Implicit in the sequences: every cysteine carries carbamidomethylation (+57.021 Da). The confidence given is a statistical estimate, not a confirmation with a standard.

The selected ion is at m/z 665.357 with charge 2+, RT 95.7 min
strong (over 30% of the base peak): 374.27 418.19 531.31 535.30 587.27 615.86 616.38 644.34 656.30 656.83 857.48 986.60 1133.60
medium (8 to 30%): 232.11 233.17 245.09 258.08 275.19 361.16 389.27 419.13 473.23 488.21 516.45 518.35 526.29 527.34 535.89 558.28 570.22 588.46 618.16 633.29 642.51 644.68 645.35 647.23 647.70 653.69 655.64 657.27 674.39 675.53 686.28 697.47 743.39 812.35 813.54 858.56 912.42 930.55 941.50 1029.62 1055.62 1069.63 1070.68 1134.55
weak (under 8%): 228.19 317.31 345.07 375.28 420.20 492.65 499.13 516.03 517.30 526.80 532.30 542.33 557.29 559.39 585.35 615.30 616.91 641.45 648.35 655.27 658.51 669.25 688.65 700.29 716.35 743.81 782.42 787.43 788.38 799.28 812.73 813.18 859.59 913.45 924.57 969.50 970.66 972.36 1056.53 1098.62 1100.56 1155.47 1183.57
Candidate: VPFENVLLGEGR (confident)
Bonds covered: 11 of 11 | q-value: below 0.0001 | Protein's organism: Prymnesium parvum | Measured neutral mass: 1328.699 Da | Order not fixed by the main ion series: none
Peak assignments: 232.11 y2 | 361.16 y3 | 418.19 y4 | 531.31 y5 | 644.34 y6 | 743.39 y7 | 857.48 y8 | 986.60 y9 | 1133.60 y10 | 615.86 y11++ | 473.23 b4 | 587.27 b5 | 686.28 b6 | 799.28 b7 | 912.42 b8 | 1098.62 b10 | 1155.47 b11 | 570.22 b5-NH3 | 669.25 b6-NH3 | 782.42 b7-NH3 | 941.50 a9 | 656.83 precursor-H2O++ | 419.13 y4 13C | 532.30 y5 13C | 588.46 b5 13C | 858.56 y8 13C | 913.45 b8 13C | 1134.55 y10 13C

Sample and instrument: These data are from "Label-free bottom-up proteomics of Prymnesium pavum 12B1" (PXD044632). The sample material stems from Prymnesium parvum. Bottom-up label-free proteomics of the haptophyte alga Prymnesium parvum strain 12B1, aimed at finding tryptic peptides that confirm expression of the putative giant PKZILLA polyketide synthase proteins. One cell pellet was digested and injected three times as technical replicates. The sample: strain: 12B1; material: lyophilized cell pellet; extract: tryptic peptides (urea/SDS lysate). Proteins were subjected to digestion with trypsin. Measured on Orbitrap Fusion (CID). Fragments were measured at unit resolution, so match them within 0.5 m/z.